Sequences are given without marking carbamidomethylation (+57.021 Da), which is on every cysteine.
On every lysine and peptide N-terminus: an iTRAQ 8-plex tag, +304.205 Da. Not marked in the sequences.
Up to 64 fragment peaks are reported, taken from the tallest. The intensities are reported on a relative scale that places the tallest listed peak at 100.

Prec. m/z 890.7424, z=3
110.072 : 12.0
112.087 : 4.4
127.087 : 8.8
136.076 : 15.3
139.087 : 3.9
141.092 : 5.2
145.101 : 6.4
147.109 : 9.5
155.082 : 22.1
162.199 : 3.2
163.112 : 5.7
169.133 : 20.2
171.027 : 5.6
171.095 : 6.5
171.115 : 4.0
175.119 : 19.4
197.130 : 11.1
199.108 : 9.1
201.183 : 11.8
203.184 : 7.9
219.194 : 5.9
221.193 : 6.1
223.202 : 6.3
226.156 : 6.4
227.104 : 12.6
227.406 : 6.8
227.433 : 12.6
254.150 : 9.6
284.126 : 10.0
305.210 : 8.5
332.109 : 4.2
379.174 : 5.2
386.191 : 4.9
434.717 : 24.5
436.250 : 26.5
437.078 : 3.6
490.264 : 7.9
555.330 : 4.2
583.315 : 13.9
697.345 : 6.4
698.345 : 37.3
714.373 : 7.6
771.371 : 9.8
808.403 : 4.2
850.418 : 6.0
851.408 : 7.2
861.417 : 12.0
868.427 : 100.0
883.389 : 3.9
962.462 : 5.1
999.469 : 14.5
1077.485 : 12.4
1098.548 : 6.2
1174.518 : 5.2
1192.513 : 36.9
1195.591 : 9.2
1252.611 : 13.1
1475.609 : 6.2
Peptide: MFDYTDDPEGPVMPGSHSVER
Conf.: 0.99
Lower-ranked matches: none close
PTMs: only the fixed ones
Theoretical neutral mass: 2669.2045 Da
Mass error: +0.3 ppm
Bonds covered: 15 of 20
Order not shown by the fragments: P8-E9, G15-H17, S18-E20
Peak labels:
868.427 → y8+
698.345 → b3+
1192.513 → b7+
436.250 → b1+
434.717 → y8++
155.082 → int. GP
169.133 → int. PV-CO
175.119 → y1+
136.076 → immonium Y
999.469 → y9+
583.315 → b2+
1252.611 → y12+
227.104 → int. PE
1077.485 → b6+
861.417 → b4+
110.072 → immonium H
197.130 → int. PV
284.126 → int. PEG
771.371 → y7+
254.150 → int. GPV
1195.591 → y11+
199.108 → int. PE-CO
127.087 → int. GP-CO
490.264 → y4+
851.408 → y8-NH3+
1098.548 → y10+
850.418 → y8-H2O+
379.174 → int. PGSH
1174.518 → b7-H2O+
962.462 → b5+
386.191 → y7++
112.087 → immonium R-NH3
555.330 → a2+
332.109 → int. TDD

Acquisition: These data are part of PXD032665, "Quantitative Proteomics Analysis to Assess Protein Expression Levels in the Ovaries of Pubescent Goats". Taxon: Capra hircus. Sample conditions: strain: Anhui white goat; material: ovary; itraq mix: prepubertal and pubertal ovaries. Proteins were proteolysed with trypsin. The mass spectrometer was Q Exactive HF.